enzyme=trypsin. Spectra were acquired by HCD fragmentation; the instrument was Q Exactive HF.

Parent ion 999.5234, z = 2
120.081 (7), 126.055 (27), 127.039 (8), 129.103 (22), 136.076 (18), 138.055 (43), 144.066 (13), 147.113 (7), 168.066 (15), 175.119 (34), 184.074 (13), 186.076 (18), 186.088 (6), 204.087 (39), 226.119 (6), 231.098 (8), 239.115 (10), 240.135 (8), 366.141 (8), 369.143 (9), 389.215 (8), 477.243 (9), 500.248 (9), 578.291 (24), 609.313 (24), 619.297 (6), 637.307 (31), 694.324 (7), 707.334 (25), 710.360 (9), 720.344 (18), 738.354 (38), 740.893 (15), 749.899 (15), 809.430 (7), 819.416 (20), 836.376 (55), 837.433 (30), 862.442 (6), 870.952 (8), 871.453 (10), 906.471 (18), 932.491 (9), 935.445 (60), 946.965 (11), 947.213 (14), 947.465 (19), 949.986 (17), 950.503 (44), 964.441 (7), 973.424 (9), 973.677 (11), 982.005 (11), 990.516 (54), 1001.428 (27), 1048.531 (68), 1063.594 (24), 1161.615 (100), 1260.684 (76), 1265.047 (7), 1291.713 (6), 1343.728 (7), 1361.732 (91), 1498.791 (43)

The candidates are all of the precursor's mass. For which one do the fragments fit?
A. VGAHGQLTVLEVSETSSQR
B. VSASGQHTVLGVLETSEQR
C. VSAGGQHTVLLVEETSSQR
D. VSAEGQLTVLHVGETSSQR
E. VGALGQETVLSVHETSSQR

C, namely VSAGGQHTVLLVEETSSQR. Tally of matched b and y ions: 6 for A, 5 for B, 21 for C, 8 for D and 6 for E.

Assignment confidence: near certain, 99%
Peak assignments:
  175.119 y1
  186.088 GQ internal
  231.098 ET internal
  239.115 HT internal
  240.135 b3-H2O
  477.243 y4
  500.248 b6
  578.291 y5
  609.313 a7
  619.297 b7-H2O
  637.307 b7
  707.334 y6
  710.360 a8
  720.344 b8-H2O
  738.354 b8
  740.893 y13-H2O(2+)
  749.899 y13(2+)
  819.416 b9-H2O
  836.376 y7
  862.442 y16-NH3(2+)
  870.952 y16(2+)
  871.453 y16(2+) isotope
  906.471 y17(2+)
  932.491 b10-H2O
  935.445 y8
  949.986 y18(2+)
  950.503 b10
  990.516 precursor-H2O(2+)
  1048.531 y9
  1063.594 b11
  1161.615 y10
  1260.684 y11
  1291.713 b13
  1343.728 y12-H2O
  1361.732 y12
  1498.791 y13